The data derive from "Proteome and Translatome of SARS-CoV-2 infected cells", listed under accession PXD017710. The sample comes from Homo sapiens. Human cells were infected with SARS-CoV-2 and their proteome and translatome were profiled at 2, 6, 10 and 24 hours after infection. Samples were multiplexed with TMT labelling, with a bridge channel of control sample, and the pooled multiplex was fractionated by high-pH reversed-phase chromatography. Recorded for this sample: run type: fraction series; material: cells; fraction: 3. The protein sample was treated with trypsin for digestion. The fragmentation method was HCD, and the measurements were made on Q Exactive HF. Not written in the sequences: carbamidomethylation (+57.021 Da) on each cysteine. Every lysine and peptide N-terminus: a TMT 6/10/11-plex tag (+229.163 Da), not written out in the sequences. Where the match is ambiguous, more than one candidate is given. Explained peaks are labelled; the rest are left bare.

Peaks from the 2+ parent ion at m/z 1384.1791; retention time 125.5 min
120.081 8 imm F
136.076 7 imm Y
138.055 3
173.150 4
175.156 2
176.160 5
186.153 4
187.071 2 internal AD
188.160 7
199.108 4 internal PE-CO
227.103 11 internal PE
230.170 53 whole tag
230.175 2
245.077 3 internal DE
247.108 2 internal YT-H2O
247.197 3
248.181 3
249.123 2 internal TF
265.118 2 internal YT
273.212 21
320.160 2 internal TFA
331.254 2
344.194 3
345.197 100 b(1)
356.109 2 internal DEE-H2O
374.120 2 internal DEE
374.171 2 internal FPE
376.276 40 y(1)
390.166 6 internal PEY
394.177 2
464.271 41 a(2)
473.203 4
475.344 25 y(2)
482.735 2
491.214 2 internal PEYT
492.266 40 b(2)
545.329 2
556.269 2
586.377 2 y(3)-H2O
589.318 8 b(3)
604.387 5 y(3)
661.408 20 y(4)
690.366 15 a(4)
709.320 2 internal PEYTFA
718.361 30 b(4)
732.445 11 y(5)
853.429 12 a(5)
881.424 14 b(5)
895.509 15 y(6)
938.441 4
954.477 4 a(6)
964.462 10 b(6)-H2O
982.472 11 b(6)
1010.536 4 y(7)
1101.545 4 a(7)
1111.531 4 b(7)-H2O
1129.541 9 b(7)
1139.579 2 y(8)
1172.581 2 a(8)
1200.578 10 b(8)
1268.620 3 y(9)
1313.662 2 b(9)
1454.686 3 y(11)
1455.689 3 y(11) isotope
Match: DFPEYTFAIADEEDYAGEVK
Confidence: 99%
Modifications: only the fixed ones | Chemical formula: C121[13C]8H185N23[15N]2O42 | Cleavages seen: 18 of 19 | From protein: Protein disulfide-isomerase A4 (PDIA4, P13667) | Taxon: Homo sapiens | Neutral mass: 2766.344 Da | Residues whose order the peaks leave open: A10-D11